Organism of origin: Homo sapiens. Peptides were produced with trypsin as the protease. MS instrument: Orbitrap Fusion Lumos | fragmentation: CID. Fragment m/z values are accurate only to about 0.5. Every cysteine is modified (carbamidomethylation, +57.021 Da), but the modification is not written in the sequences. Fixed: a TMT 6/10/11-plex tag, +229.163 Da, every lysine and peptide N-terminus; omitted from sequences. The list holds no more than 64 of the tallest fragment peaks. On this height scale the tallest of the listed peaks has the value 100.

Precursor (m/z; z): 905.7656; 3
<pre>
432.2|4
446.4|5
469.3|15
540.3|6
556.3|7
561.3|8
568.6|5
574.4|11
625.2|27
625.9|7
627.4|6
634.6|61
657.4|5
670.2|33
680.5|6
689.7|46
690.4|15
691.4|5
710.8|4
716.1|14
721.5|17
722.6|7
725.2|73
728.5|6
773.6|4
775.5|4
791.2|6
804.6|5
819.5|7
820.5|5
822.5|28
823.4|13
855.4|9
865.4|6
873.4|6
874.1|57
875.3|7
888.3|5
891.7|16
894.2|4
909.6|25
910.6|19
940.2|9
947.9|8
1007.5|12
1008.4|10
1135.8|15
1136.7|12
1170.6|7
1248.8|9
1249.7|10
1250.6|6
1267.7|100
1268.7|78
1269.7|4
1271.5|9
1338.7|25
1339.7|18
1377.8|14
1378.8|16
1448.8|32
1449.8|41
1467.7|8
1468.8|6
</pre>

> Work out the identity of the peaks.
* 432.2 = y3 +QER
* 561.3 = y4 +E
* 690.4 = y5 +E
* 819.5 = y6 +E
* 1007.5 = y8 +TS
* 1170.6 = y9 +Y
* 1267.7 = y10 +P
* 634.6 = y10++
* 1338.7 = y11 +A
* 670.2 = y11++
* 1467.7 = y12 +E
* 791.2 = y13++ +I
* 947.9 = y16++ +SPE
* 574.4 = b4
* 721.5 = b5 +F
* 822.5 = b6 +T
* 909.6 = b7 +S
* 1135.8 = b9 +PE
* 1248.8 = b10 +I
* 1377.8 = b11 +E
* 689.7 = b11++
* 1448.8 = b12 +A
* 725.2 = b12++
* 773.6 = b13++ +P
* 1271.5 = b21++
* 1249.7 = y10-H2O
* 804.6 = b6-H2O
* 680.5 = b11-H2O++
* 716.1 = b12-H2O++
* 940.2 = b16-H2O++
* 855.4 = b14++ or y14++
* 691.4 = y5 iso1
* 722.6 = b5 iso1
* 823.4 = b6 iso1
* 1136.7 = b9 iso1
* 1268.7 = y10 iso1
* 1339.7 = y11 iso1
* 1468.8 = y12 iso1

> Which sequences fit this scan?
SSGLFTSPEIEAPYTSEEEQER - 0.99

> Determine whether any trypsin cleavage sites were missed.
No.

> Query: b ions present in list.
b4, b5, b6, b7, b9, b10, b11, b12, b13 and b21.